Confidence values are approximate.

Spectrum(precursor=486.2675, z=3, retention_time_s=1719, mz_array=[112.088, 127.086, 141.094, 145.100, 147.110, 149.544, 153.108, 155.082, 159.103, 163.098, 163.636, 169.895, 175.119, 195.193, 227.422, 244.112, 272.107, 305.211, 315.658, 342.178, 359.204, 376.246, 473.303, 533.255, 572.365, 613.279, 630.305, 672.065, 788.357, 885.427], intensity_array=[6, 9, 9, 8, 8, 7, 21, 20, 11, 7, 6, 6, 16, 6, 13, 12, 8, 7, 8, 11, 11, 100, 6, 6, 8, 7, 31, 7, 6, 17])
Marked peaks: [(376.25, "b1"), (630.31, "y5"), (155.08, "internal PG"), (885.43, "y8"), (175.12, "y1"), (244.11, "internal PC[Propionamide]-28"), (342.18, "y3-17"), (359.20, "y3"), (127.09, "internal PG-28"), (572.37, "b3"), (315.66, "y5^2+"), (272.11, "internal PC[Propionamide]"), (305.21, "intact tag"), (613.28, "y5-17"), (788.36, "y7"), (533.26, "y4"), (112.09, "imm R-17"), (473.30, "b2")]
Rank 1: [iTRAQ8plex]-APVPGTPC[Propionamide]PSR
How sure: 0.90
Formula: C56[13C]7H105N18[15N]O18S | Explained intensity: 73% | Bonds covered: 8 of 10 | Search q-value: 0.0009 | Source protein: Myosin light chain kinase, smooth muscle (MYLK, A0A452ET89) | Residues: 308-318 | Species: Capra hircus | Stretches of unproven order: G5-T6, P9-S10

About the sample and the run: The biological material was derived from Capra hircus. Recorded for this sample: strain: Anhui white goat; material: ovary; itraq mix: prepubertal and pubertal ovaries. Digestion protease: trypsin. Instrument = Q Exactive HF.